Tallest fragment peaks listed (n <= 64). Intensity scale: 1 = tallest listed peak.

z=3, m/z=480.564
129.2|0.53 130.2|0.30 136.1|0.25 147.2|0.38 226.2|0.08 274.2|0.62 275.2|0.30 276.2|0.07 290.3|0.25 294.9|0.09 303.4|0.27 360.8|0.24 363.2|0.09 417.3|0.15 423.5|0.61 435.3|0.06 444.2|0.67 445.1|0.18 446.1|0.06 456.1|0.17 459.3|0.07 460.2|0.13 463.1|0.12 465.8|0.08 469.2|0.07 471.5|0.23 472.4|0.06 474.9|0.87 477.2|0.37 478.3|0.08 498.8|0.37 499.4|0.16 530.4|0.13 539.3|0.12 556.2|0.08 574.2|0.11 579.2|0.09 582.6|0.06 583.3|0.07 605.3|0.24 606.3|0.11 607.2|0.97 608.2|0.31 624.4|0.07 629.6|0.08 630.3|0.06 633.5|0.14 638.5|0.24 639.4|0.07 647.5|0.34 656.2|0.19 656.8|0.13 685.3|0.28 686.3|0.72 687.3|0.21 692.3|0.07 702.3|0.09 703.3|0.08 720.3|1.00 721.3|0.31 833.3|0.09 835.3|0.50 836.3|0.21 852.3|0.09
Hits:
#1 [Carbamidomethyl]-DRDYLDKNSEK: tentative
#2 D[Carbamidomethyl]RDYLDKNSEK: doubtful
#3 DRD[Carbamidomethyl]YLDKNSEK: doubtful
Precursor neutral mass: 1438.670 Da
Peak identities, assuming the first: 147.2 is y1 | 363.2 is y3 | 477.2 is y4 | 605.3 is y5 | 303.4 is y5++ | 833.3 is y7 | 417.3 is y7++ | 498.8 is y8++ | 556.2 is y9++ | 423.5 is y10+++ | 444.2 is b3 | 607.2 is b4 | 835.3 is b6 | 539.3 is b8++ | 582.6 is b9++ | 647.5 is b10++ | 129.2 is y1-H2O | 459.3 is y4-H2O | 460.2 is y4-NH3 | 530.4 is b8-H2O++ | 579.2 is a4 | 360.8 is y6++ or b5++ | 702.3 is b5-H2O or y6-H2O | 720.3 is y6 or b5 | 474.9 is parent-H2O+++ | 136.1 is immonium Y | 445.1 is b3 isotope | 478.3 is y4 isotope | 606.3 is y5 isotope | 608.2 is b4 isotope | 836.3 is b6 isotope

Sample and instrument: Peptides were produced with trypsin as the protease. The peptide ions were fragmented by HCD. Fragment masses are of low resolution, good to about 0.5 m/z.